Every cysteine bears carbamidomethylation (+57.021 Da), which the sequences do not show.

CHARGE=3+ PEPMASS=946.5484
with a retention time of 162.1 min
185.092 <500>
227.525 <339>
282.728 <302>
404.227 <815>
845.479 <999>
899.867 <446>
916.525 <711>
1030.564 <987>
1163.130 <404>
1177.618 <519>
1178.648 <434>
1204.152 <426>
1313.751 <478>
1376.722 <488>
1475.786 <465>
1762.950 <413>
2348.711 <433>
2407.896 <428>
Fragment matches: 404.227 [y3 +TQR], 845.479 [y7], 916.525 [y8 +A], 1030.564 [y9 +N], 1177.618 [y10 +F], 1376.722 [y12 +AQ], 1475.786 [y13 +V], 185.092 [int. PS]
Likeliest peptide: VLPSIVNEVLKAVVAQFNASQLITQR
Estimated confidence: 90%
Modifications: none
Elemental formula: C128H217N35O37
Monoisotopic mass: 2836.6175 Da
Share of listed intensity explained: 57%
Backbone bonds with an ion: 7 of 25
Protein: Prohibitin-2 (PHB2, P50085)
Taxon: Saccharomyces cerevisiae

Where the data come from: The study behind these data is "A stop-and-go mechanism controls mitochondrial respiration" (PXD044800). The sample analysed here came from Saccharomyces cerevisiae. The study asks how assembly of respiratory complex IV and ATP synthase (complex V) is coordinated in yeast mitochondria, identifying the protein Mra1 as a brake on complex IV assembly. Mitochondria from wild-type and knockout yeast were analysed by complexome profiling (blue-native gel slices) and by differential label-free proteomics of triplicate mitochondrial preparations. Sample conditions: material: mitochondria. Protease: trypsin. Measurements were performed with Orbitrap Exploris 480 as the instrument.